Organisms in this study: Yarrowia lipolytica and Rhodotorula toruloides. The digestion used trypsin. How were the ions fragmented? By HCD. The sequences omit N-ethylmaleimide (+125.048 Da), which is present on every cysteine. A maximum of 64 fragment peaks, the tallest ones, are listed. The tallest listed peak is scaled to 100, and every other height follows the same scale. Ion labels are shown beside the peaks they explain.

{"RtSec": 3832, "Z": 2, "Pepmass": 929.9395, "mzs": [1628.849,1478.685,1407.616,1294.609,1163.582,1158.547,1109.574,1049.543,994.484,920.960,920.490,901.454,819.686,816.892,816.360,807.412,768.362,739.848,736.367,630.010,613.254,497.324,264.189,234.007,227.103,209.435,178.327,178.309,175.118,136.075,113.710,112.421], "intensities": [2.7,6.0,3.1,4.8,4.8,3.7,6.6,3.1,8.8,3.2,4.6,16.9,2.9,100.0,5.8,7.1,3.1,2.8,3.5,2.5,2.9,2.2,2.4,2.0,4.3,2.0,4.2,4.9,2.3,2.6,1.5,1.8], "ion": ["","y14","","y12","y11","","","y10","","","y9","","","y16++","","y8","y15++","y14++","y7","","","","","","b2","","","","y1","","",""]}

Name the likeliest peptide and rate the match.
PEPGPSMNELASNAFAAR
How sure: confident
Close rivals: none

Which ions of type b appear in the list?
b2.

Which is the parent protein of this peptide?
BY PROTMAP: gi|342320129|gb|EGU12072.1| ENTH domain-containing protein [Rhodotorula glutinis ATCC 204091] (FGENESH: predicted gene_3.443, A0A0K3CG07, Rhodotorula toruloides), residues 607 to 624 (other genes whose proteins hold it: 2).

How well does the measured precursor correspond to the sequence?
That is an error of -1.9 ppm, since the calculated m/z is 929.9412.

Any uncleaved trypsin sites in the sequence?
None were missed.